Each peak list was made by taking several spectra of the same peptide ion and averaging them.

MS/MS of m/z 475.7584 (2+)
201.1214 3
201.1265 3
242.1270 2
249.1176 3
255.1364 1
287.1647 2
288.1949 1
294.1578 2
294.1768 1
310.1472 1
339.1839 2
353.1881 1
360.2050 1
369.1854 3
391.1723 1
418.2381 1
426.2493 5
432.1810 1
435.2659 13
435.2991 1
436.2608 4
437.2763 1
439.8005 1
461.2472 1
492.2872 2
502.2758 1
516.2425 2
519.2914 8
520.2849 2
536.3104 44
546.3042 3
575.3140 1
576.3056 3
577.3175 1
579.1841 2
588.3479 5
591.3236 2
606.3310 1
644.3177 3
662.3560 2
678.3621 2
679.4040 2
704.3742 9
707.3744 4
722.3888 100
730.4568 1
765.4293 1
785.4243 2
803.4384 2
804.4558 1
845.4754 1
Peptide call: DIWTFLR
Confidence: firm, 99%
Modified residues: none
Chemical formula: C46H67N11O11
Calculated mass: 949.5022 Da
Residues the ladder does not order: L6-R7
Matched peaks:
201.1214 3 a2
201.1265 3 ?
242.1270 2 ?
249.1176 3 int TF
255.1364 1 ?
287.1647 2 ?
288.1949 1 y2
294.1578 2 ?
294.1768 1 ?
310.1472 1 ?
339.1839 2 ?
353.1881 1 y5-NH3++
360.2050 1 ?
369.1854 3 ?
391.1723 1 ?
418.2381 1 y6++
426.2493 5 ?
432.1810 1 ?
435.2659 13 y3
435.2991 1 ?
436.2608 4 ?
437.2763 1 ?
439.8005 1 ?
461.2472 1 ?
492.2872 2 ?
502.2758 1 ?
516.2425 2 b4
519.2914 8 y4-NH3
520.2849 2 ?
536.3104 44 y4
546.3042 3 ?
575.3140 1 ?
576.3056 3 ?
577.3175 1 ?
579.1841 2 ?
588.3479 5 ?
591.3236 2 ?
606.3310 1 ?
644.3177 3 ?
662.3560 2 ?
678.3621 2 ?
679.4040 2 ?
704.3742 9 y5-H2O
707.3744 4 ?
722.3888 100 y5
730.4568 1 ?
765.4293 1 ?
785.4243 2 ?
803.4384 2 ?
804.4558 1 ?
845.4754 1 ?

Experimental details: Sample: Zea mays. Acquired with CID fragmentation.